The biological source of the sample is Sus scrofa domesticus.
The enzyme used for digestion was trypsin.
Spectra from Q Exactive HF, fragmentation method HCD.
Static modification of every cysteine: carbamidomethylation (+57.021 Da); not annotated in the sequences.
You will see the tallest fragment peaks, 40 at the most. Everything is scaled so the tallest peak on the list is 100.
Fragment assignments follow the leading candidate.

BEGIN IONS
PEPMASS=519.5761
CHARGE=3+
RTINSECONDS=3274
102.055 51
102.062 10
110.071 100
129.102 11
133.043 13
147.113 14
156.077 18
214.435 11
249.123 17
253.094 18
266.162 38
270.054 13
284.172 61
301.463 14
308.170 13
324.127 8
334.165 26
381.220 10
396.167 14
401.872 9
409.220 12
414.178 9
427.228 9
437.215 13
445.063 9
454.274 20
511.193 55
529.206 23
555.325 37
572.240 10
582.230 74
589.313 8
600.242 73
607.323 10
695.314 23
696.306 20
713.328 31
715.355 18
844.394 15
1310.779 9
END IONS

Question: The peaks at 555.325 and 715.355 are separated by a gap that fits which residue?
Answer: The separation is 160.030, consistent with cysteine (C) with carbamidomethylation at residue mass 160.031.

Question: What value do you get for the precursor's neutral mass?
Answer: 1555.706 Da, where the mass equals 3 times (m/z − 1.00728).

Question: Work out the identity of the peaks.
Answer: 147.113 (y1), 284.172 (y2), 454.274 (y4), 555.325 (y5), 715.355 (y6), 844.394 (y7), 414.178 (b3), 529.206 (b4), 600.242 (b5), 713.328 (b6), 129.102 (y1-H2O), 266.162 (y2-H2O), 396.167 (b3-H2O), 511.193 (b4-H2O), 582.230 (b5-H2O), 695.314 (b6-H2O), 102.055 (a1), 249.123 (a2), 253.094 (internal HD), 308.170 (internal GIH), 409.220 (internal TGIH), 437.215 (internal HDAI), 110.071 (immonium H), 133.043 (immonium C(cam))

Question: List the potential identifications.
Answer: EFHDAIECTGIHK
Match confidence: 99%

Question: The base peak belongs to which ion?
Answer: m/z 110.071 represents immonium H, namely the immonium ion of histidine.

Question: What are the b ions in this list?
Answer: b3, b4, b5 and b6.

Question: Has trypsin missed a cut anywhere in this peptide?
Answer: No missed sites.